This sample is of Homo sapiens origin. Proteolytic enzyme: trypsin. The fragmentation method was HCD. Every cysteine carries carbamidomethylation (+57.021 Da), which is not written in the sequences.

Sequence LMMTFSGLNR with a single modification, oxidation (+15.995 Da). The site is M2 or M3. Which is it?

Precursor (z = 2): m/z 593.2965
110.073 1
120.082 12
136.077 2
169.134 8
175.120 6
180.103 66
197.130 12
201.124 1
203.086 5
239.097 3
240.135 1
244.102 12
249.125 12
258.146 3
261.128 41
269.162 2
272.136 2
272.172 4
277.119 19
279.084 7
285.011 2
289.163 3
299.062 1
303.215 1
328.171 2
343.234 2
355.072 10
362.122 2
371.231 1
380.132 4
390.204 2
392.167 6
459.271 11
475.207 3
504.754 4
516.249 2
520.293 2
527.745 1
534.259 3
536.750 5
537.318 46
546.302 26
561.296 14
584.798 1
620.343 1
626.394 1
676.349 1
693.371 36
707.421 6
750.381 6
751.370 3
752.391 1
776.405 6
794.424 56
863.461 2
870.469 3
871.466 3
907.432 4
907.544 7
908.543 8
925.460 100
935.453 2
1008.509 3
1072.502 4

A fit to b2 at 261.128 and y8 at 925.460 is obtained with M2 and not with M3. Result: site M2, LM[+15.9949]MTFSGLNR.

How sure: very strong, 99%
Ions assigned: 120.082 is immonium F | 175.120 is y1 | 197.130 is b2-CH4SO | 240.135 is int(SGL-H2O) | 249.125 is int(TF) | 258.146 is int(SGL) | 261.128 is b2 | 272.136 is y2-NH3 | 279.084 is int(M[+15.9949]M) | 289.163 is y2 | 328.171 is b3-CH4SO | 362.122 is int(M[+15.9949]MT-H2O) | 380.132 is int(M[+15.9949]MT) | 392.167 is b3 | 459.271 is y4 | 475.207 is b4-H2O | 504.754 is y9-CH4SO²⁺ | 527.745 is y9-H2O²⁺ | 536.750 is y9²⁺ | 546.302 is y5 | 561.296 is parent-CH4SO²⁺ | 676.349 is y6-NH3 | 693.371 is y6 | 776.405 is y7-H2O | 794.424 is y7 | 925.460 is y8 | 1072.502 is y9